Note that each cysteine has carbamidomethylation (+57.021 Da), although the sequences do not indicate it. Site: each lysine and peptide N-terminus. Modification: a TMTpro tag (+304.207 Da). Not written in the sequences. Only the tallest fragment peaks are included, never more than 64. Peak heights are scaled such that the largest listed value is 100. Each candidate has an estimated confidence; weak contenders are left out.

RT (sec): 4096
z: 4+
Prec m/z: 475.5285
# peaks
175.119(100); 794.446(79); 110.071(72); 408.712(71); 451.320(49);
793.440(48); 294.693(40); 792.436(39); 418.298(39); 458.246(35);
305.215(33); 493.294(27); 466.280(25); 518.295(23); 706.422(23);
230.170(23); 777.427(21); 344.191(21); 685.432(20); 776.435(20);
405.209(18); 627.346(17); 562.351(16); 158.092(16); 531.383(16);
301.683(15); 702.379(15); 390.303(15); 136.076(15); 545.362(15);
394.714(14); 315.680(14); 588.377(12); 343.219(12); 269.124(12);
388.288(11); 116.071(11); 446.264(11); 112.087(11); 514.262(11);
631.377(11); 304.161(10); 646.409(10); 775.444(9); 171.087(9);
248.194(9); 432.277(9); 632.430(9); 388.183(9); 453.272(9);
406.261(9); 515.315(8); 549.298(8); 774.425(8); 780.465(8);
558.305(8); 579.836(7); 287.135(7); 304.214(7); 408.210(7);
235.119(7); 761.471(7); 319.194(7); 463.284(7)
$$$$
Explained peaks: 451.320: y1 | 588.377: y2 | 294.693: y2(2+) | 685.432: y3 | 343.219: y3(2+) | 406.261: b1 | 493.294: b2 | 315.680: b3(2+) | 344.191: b4(2+) | 408.712: b5(2+) | 458.246: b6(2+) | 558.305: b8(2+) | 549.298: b8-H2O(2+) | 110.071: H immonium | 305.215: tag ion
Peptide: TSHGEVISVPHK
Match confidence: near certain
Chemical formula: C72[13C]14H141N19[15N]4O24 | Calculated monoisotopic mass: 1898.0871 Da | Share of listed intensity explained: 34% | Bonds covered: 10 of 11 | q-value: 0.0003 | Observed mass: 1898.085 Da | Residues whose order the peaks leave open: I7-S8

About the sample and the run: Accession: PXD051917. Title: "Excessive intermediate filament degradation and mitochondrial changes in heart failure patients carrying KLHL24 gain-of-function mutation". Source species: Homo sapiens. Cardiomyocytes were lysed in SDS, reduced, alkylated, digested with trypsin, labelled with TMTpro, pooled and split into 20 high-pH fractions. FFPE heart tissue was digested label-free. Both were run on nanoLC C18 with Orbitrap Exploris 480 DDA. The protease here was trypsin. Spectra were recorded on Orbitrap Exploris 480 using HCD fragmentation.